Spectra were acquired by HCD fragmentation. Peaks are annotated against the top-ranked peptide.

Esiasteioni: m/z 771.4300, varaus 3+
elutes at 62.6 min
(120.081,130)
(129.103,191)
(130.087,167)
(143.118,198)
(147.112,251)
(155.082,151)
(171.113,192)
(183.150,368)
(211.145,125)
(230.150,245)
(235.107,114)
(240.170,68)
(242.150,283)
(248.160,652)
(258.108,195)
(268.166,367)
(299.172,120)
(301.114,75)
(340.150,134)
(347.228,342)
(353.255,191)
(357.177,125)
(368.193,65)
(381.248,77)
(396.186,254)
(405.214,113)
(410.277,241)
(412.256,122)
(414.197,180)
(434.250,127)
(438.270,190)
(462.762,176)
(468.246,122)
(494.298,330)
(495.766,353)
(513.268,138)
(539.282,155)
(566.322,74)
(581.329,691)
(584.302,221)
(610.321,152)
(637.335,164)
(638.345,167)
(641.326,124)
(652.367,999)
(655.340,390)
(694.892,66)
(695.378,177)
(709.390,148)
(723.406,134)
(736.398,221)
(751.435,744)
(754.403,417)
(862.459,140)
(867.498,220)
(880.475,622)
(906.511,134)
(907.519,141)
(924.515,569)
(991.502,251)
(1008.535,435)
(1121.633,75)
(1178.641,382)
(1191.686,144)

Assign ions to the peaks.
immonium F 120.081; y1-H2O 129.103; y1-NH3 130.087; a2 143.118; y1 147.112; internal GP 155.082; b2 171.113; internal PL-CO 183.150; internal PL 211.145; y2-H2O 230.150; internal SF 235.107; b3 242.150; y2 248.160; internal QE 258.108; internal LGP 268.166; b4 299.172; internal GAGD 301.114; y3 347.228; internal QEV 357.177; internal LGPL 381.248; b5-H2O 396.186; internal VASF 405.214; internal LGLQ 412.256; b5 414.197; y4 494.298; y9-H2O++ 495.766; b6 513.268; y5 581.329; b7 584.302; b8-H2O 637.335; y6 652.367; b8 655.340; y13++ 694.892; y14++ 723.406; b9-H2O 736.398; y7 751.435; b9 754.403; y8-H2O 862.459; b10 867.498; y8 880.475; b11-H2O 906.511; b11-H2O isotope 907.519; b11 924.515; y9-NH3 991.502; y9 1008.535; y11 1178.641

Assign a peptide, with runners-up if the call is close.
LGAGDVAAVLGPLGLQEVASFVTK (0.99)

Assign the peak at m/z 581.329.
For m/z 581.329, the assignment is y5: the last 5 residues (SFVTK), charge 1+.

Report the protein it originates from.
Thiamine-triphosphatase (THTPA, Q9BU02), residues 101 to 124.

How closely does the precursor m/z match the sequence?
The calculated m/z equals 771.4335; accordingly, the error equals -4.6 ppm.